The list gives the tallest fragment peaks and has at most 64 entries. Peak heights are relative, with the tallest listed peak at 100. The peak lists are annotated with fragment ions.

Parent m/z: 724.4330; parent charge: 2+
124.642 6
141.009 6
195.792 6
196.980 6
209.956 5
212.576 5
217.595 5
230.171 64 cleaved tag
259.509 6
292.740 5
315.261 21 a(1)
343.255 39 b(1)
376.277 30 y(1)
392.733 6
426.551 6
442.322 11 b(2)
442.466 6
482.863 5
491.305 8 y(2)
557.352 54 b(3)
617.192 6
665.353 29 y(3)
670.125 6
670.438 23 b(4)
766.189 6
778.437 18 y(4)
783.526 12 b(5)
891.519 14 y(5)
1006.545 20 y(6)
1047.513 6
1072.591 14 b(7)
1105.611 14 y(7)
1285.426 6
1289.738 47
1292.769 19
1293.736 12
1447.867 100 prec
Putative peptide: [+229.1629]-LVDIIC[+71.0371]DK[+229.1629]
Confidence: 99%
Theoretical neutral mass: 1446.8522 Da
Intensity explained: 72%
Bonds covered: 7 of 7

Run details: Sample species: Mus musculus. Experimental condition: material: brain myelin; mixed conditions: wild type and FA2H knockout at 6, 13 and 17 months. The enzyme used for digestion was trypsin. Acquisition was done on LTQ Orbitrap Velos. Where isotope peaks gave a fragment's charge, it was converted to its singly charged m/z.